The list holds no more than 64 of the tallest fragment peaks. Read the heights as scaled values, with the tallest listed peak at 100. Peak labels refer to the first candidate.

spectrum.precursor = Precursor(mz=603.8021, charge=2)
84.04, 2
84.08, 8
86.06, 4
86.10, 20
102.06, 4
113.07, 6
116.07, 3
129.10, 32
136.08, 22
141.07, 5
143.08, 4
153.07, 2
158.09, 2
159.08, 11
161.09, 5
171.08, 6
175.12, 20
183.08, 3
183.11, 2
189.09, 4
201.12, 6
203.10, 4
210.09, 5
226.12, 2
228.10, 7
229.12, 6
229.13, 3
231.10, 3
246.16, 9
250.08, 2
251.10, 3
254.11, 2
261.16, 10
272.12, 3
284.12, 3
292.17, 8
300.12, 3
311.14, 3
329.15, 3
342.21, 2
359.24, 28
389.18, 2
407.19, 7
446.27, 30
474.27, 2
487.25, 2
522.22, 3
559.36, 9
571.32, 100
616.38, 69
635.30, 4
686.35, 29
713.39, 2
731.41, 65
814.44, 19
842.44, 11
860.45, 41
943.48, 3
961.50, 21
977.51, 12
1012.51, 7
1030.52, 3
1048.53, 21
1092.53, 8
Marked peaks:
  175.12 y1 +R
  246.16 y2 +A
  359.24 y3 +I
  446.27 y4 +S
  559.36 y5 +L
  616.38 y6 +G
  731.41 y7 +D
  860.45 y8 +E
  961.50 y9 +T
  1048.53 y10 +S
  159.08 b2 +GT
  158.09 y1-17
  229.13 y2-17
  342.21 y3-17
  713.39 y7-18
  842.44 y8-18
  943.48 y9-18
  1030.52 y10-18
  141.07 b2-18
  228.10 b3-18
  329.15 b4-18
  161.09 int TS-28
  171.08 int TS-18
  183.11 int LS-18
  189.09 int TS
  201.12 int LS
  203.10 int TE-28
  231.10 int TE
  84.04 Imm-E-18
  86.10 Imm-L/I
  102.06 Imm-E
Proposed sequence: GTSTEDGLSIAR
Certainty: 0.99
Calculated monoisotopic mass: 1205.5888 Da; Share of listed intensity explained: 56%; Bonds covered: 10 of 11; Precursor neutral mass: 1205.590 Da; Residues whose order the peaks leave open: G1-T2
Probably mixed in: IDYKDPDALR (2+, m/z 603.31): b2 229.12, y4 474.27, y5 571.32, b5 635.30, y6 686.35, y7 814.44, y8 977.51, y9 1092.53

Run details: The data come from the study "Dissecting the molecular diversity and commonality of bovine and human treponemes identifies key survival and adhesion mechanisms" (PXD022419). Sample details: organism: Treponema phagedenis; material: cell pellet. Proteins were proteolysed with trypsin. The data come from Q Exactive.